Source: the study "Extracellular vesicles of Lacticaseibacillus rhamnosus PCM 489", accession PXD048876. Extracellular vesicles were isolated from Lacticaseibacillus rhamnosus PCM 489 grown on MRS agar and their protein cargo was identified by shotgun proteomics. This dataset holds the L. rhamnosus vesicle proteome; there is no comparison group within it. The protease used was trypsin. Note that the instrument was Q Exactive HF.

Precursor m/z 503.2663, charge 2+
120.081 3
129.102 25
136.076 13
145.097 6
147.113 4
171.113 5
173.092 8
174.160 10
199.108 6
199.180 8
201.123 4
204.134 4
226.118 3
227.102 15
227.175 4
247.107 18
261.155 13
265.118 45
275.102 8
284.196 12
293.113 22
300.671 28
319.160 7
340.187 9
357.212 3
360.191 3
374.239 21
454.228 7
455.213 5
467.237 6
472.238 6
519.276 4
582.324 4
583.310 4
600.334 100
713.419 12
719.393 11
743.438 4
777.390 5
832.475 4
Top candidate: EYIPELNK, good, 95%
Calculated mass: 1004.5179 Da
Precursor error: +0.2 ppm
Share of listed intensity explained: 70%
Observed mass: 1004.518 Da
Order not shown by the fragments: E1-Y2, P4-E5
Fragment matches: y5 = 600.334, a2 = 265.118, y5(2+) = 300.671, y1-H2O = 129.102, b2 = 293.113, y3 = 374.239, internal PE = 227.102, y2 = 261.155, immonium Y = 136.076, y6 = 713.419, internal IPE = 340.187, b2-H2O = 275.102, internal PELN = 454.228, internal PE-CO = 199.108, y1 = 147.113, y5-H2O = 582.324, y5-NH3 = 583.310, y6(2+) = 357.212